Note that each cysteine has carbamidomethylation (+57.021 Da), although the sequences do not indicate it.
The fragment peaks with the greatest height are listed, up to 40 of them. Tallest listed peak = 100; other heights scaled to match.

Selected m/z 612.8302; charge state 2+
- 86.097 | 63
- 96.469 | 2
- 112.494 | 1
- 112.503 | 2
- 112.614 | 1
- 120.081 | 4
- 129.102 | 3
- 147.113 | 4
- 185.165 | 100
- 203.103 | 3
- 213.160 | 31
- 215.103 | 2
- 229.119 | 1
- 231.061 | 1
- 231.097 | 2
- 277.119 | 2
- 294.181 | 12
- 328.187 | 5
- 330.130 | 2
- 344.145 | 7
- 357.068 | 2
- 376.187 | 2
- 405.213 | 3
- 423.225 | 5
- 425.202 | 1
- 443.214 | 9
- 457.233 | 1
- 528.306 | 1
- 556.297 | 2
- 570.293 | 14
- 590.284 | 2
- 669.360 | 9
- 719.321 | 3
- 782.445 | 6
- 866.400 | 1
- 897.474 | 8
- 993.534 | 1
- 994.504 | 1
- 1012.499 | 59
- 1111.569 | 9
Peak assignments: 147.113 (y(1) +K), 294.181 (y(2) +F), 423.225 (y(3) +E), 570.293 (y(4) +F), 669.360 (y(5) +V), 782.445 (y(6) +L), 897.474 (y(7) +D), 1012.499 (y(8) +D), 1111.569 (y(9) +V), 213.160 (b(2) +LV), 328.187 (b(3) +D), 443.214 (b(4) +D), 556.297 (b(5) +L), 129.102 (y(1)-H2O), 405.213 (y(3)-H2O), 425.202 (b(4)-H2O), 185.165 (a(2)), 528.306 (a(5)), 215.103 (int. VD), 229.119 (int. DL), 231.061 (int. DD), 277.119 (int. FE), 330.130 (int. VDD), 344.145 (int. DDL), 376.187 (int. VFE), 86.097 (Imm-L/I), 120.081 (Imm-F)
Assignment: LVDDLVFEFK [0.99]
PTMs: none
Formula: C59H89N11O17
Calculated mass: 1223.6438 Da
Share of listed intensity explained: 94%
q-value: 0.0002
Neutral mass: 1223.646 Da
Order not fixed by the main ion series: none

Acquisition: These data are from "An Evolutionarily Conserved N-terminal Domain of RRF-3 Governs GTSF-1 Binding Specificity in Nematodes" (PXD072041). Species listed for the study: Caenorhabditis briggsae and Pristionchus pacificus. Recorded for this sample: material: whole animals (gravid adults); genotype: wild type; treatment: IgG control (rabbit IgG); time: adult; extract: immunoprecipitation. Digestion was done with trypsin. Mass spectrometer: Q Exactive Plus. Fragmentation method: HCD.